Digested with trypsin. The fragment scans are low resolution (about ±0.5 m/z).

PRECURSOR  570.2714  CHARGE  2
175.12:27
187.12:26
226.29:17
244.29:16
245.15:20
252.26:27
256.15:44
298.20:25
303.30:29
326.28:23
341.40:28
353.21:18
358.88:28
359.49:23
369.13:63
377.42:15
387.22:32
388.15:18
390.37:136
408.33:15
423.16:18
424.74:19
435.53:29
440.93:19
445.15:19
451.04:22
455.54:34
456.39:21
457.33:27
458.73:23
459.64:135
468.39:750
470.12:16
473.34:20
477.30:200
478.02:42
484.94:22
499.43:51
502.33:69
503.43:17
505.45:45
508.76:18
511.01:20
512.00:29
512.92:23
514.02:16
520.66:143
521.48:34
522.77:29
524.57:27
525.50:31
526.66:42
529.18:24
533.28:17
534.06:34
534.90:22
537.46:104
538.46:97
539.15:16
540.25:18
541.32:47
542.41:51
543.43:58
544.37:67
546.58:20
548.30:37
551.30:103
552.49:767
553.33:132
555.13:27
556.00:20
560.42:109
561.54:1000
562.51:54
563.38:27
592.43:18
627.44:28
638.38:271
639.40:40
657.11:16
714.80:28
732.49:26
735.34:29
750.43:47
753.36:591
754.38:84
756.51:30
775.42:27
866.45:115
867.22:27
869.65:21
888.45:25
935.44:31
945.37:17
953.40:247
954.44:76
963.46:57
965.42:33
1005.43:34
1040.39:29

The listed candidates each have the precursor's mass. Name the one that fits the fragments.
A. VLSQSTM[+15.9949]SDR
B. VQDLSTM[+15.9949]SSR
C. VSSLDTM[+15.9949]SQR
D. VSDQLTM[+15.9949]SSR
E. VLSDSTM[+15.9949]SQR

Best fit: C

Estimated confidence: 0.99
Peak annotations:
| m/z | ion |
|---|---|
| 561.54 | prec-H2O²⁺ |
| 468.39 | y8-H2O²⁺ |
| 753.36 | y6 |
| 638.38 | y5 |
| 953.40 | y8 |
| 477.30 | y8²⁺ |
| 520.66 | y9²⁺ |
| 390.37 | y3 |
| 866.45 | y7 |
| 537.46 | y4 |
| 754.38 | y6 13C |
| 954.44 | y8 13C |
| 502.33 | b5 |
| 750.43 | b7 |
| 256.15 | b3-H2O |
| 639.40 | y5 13C |
| 965.42 | b9 |
| 387.22 | b4 |
| 935.44 | y8-H2O |
| 303.30 | y2 |
| 735.34 | y6-H2O |
| 175.12 | y1 |
| 187.12 | b2 |
| 732.49 | b7-H2O |
| 503.43 | b5 13C |